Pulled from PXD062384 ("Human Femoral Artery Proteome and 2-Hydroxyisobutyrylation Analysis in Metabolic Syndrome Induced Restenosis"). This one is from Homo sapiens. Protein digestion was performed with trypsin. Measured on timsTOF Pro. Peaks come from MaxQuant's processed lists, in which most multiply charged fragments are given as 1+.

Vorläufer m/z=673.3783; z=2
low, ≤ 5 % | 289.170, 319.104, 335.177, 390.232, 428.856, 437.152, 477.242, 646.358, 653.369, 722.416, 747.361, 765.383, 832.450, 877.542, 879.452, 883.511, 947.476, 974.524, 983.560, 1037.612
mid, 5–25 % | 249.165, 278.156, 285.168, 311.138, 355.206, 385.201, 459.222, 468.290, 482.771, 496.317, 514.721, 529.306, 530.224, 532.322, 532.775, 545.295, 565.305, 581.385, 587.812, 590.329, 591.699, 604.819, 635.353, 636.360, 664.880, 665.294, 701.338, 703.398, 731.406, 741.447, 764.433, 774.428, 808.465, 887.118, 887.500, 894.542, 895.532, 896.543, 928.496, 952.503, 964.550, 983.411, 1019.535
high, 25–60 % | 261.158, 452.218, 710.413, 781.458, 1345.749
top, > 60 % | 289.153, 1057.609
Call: NLEPIITLYNR
Est. probability: 30%
Not ruled out: other (confidence 70%)
Identified fragments: {"1057.609": "b9+", "781.458": "b7+", "764.433": "b7-NH3+", "894.542": "b8+", "664.880": "precursor-NH3++", "289.170": "y2+", "390.232": "y6++"}